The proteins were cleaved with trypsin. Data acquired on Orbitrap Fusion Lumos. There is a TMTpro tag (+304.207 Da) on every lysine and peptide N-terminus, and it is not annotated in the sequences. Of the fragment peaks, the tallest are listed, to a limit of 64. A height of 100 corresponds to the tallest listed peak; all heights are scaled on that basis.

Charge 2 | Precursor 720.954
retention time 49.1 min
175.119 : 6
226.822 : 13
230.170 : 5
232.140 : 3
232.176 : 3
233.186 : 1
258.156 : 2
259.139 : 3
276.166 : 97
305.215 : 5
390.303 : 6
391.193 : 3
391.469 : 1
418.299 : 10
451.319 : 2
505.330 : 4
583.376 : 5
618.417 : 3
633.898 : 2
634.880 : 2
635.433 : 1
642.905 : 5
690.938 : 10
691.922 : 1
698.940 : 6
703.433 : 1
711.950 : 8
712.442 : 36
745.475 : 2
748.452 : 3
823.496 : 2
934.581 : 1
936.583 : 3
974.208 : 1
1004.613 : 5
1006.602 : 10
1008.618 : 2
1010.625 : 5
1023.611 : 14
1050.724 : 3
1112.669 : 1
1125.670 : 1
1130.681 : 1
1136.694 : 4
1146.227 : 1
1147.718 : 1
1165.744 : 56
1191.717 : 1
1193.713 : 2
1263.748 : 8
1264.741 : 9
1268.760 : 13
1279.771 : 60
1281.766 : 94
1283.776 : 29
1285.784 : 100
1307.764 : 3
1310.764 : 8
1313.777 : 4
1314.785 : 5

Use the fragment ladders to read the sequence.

For precursor m/z 720.954 and charge 2+: neutral mass 1439.893 Da.

y series (read from the C-terminus; start 19.018, water plus a proton):
y1 175.119: +156.101 = R
y2 276.166: +101.047 = T
y3 391.193: +115.027 = D
y4 823.496: +432.303 = K(+304.21)
y5 936.583: +113.087 = L/I
y6 1023.611: +87.028 = S
Remainder from the last y ion to MH+: 417.29 = L/I with the terminal +304.21

b series, read from the N-terminus, starting from a proton (1.007):
b1 418.299: +417.292 = L/I with the terminal +304.21
b2 505.330: +87.031 = S
b3 618.417: +113.087 = L/I
b4 1050.724: +432.307 = K(+304.21)
b5 1165.744: +115.020 = D
Delta mass, final b ion to full peptide (MH+ minus water): 257.15 = a gap (could be R + T, in either order)

The matching sequence is ISIKDTR, which has a calculated mass of 1439.896 Da. The masses do not tell L from I, so that choice is not read from the ladders.

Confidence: 99%
Interpreted peaks: 276.17 = y2, 1165.74 = b5, 712.44 = p-NH3 2+, 1023.61 = y6, 418.30 = b1, 711.95 = p-H2O 2+, 175.12 = y1, 390.30 = a1, 583.38 = b5 2+, 305.22 = cleaved tag, 505.33 = b2, 1050.72 = b4, 936.58 = y5, 391.19 = y3, 748.45 = internal SIKD, 618.42 = b3, 259.14 = y2-NH3, 823.50 = y4, 633.90 = b6 2+, 258.16 = y2-H2O